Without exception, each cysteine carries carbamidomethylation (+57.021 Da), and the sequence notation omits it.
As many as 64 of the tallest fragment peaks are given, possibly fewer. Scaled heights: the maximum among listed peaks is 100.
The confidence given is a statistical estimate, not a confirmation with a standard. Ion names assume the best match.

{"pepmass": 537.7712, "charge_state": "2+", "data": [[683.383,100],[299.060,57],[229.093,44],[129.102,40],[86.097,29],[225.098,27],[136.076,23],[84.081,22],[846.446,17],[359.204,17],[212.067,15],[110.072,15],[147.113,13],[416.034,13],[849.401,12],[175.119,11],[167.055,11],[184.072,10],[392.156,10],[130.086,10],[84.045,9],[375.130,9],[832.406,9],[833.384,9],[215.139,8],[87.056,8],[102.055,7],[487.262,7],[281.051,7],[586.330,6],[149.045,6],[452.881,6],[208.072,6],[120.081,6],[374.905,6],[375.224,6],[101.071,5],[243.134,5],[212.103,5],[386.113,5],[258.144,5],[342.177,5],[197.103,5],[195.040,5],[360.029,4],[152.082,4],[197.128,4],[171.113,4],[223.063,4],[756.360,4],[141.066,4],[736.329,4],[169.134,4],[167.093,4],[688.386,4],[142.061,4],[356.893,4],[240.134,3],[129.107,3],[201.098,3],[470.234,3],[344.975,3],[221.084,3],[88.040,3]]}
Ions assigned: {"175.119": "y1 +R", "359.204": "y3 +PS", "487.262": "y4 +Q", "586.330": "y5 +V", "683.383": "y6 +P", "846.446": "y7 +Y", "229.093": "b2 +NN", "392.156": "b3 +Y", "342.177": "y3-NH3", "470.234": "y4-NH3", "212.067": "b2-NH3", "375.130": "b3-NH3", "87.056": "a1", "201.098": "a2", "84.045": "Q-NH3 immonium", "101.071": "Q immonium", "136.076": "Y immonium"}
Leading candidate: NNYPVQPSR (confidence 0.99)
PTMs: none; Chemical formula: C46H71N15O15; Calculated monoisotopic mass: 1073.5254 Da; Error: +2.3 ppm; Matched intensity: 40%; Bonds covered: 6 of 8; Protein: Microtubule-associated protein (Map4, A0A0G2JFH2); Location: 553-561; Observed mass: 1073.528 Da; Order taken from the database: P7-S8

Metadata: The study covers Homo sapiens and Mus musculus. The sample: strain: C2 myotubes; material: myotube lysate pull-down eluate (gel band). The protease used was trypsin. The measurements were made on Q Exactive. Processing: isotope clusters collapsed and converted to charge 1; other peaks left as measured.